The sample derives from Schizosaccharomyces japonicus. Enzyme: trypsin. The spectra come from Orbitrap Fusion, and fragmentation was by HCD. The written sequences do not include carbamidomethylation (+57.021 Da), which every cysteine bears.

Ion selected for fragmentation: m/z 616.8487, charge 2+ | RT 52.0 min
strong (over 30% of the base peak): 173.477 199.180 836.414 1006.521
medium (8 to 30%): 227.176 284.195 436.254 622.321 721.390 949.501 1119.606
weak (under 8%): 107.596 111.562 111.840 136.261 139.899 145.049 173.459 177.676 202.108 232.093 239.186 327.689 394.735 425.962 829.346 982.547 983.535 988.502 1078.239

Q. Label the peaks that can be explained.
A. a2 at 199.180, b2 at 227.176, b3 at 284.195, y4 at 436.254, y6 at 622.321, y7 at 721.390, y8 at 836.414, y9 at 949.501, y10-18 at 988.502, y10 at 1006.521, y11 at 1119.606

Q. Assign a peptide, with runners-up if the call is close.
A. ILGLDVGEFAAK - 0.99

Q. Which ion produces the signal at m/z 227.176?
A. The peak at m/z 227.176 belongs to b2, i.e. the first 2 residues (IL), charge 1+.

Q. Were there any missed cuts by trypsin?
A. Zero missed sites.

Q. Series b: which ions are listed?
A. b2 and b3.